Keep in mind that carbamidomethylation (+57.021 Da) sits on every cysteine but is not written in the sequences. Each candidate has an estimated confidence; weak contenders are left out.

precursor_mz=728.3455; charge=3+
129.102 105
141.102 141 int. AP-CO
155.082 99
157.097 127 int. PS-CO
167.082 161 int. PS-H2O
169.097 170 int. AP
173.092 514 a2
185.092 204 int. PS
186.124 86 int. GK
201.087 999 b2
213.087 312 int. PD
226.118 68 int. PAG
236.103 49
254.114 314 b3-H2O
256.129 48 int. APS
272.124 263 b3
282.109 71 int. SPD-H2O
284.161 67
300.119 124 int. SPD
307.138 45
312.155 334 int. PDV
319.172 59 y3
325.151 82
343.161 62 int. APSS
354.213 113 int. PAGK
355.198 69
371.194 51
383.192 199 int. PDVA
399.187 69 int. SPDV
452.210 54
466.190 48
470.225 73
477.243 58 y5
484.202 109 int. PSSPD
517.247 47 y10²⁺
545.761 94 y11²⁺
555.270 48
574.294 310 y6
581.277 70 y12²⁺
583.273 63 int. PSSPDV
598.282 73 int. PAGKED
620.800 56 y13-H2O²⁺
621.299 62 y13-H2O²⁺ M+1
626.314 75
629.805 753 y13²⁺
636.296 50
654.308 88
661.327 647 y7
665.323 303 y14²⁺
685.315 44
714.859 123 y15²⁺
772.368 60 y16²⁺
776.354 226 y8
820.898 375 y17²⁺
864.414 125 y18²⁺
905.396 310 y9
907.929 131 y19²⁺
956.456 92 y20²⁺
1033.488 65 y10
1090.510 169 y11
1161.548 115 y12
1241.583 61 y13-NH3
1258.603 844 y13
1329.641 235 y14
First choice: AEAPSSPDVAPAGKEDSPSASGR
Confidence: 99%
Other contenders: none
Modified residues: none
Molecular formula: C89H143N27O37
Explained intensity: 91%
Bonds covered: 18 of 22
Order not fixed by the main ion series: A1-E2, S19-A20, S21-R23

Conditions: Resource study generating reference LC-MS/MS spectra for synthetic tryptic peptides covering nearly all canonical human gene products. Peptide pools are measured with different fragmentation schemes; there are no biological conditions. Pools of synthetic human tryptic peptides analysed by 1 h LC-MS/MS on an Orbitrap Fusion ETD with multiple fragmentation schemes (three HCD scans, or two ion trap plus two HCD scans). Conditions of this sample: run type: standard. The experiment used HCD for fragmentation. Material: synthetic peptides.